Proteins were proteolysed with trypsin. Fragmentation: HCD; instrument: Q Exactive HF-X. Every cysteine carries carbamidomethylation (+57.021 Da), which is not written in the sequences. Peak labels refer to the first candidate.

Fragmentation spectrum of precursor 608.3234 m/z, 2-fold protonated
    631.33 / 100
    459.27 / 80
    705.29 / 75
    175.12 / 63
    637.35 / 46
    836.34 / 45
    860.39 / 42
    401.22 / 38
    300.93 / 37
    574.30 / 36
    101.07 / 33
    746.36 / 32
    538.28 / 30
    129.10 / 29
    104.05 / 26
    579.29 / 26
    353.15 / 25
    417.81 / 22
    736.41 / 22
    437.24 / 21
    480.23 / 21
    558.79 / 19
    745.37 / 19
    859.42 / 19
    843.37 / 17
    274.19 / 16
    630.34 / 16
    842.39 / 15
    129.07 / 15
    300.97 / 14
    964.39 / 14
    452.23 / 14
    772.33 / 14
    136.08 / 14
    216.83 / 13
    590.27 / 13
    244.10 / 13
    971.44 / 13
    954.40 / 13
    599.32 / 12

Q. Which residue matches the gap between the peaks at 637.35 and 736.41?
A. Peak-to-peak difference 99.06; matches valine (V), residue mass 99.07.

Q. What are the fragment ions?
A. 129.10 a2; 175.12 y1; 244.10 internal GAD; 401.22 y3; 437.24 y7²⁺; 452.23 a5; 480.23 b5; 538.28 y4; 558.79 y10²⁺; 579.29 b6; 599.32 parent-H2O²⁺; 637.35 y5; 736.41 y6

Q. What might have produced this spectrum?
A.
* VGADHVVHPER (confident, 99%)

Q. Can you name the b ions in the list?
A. b5 and b6.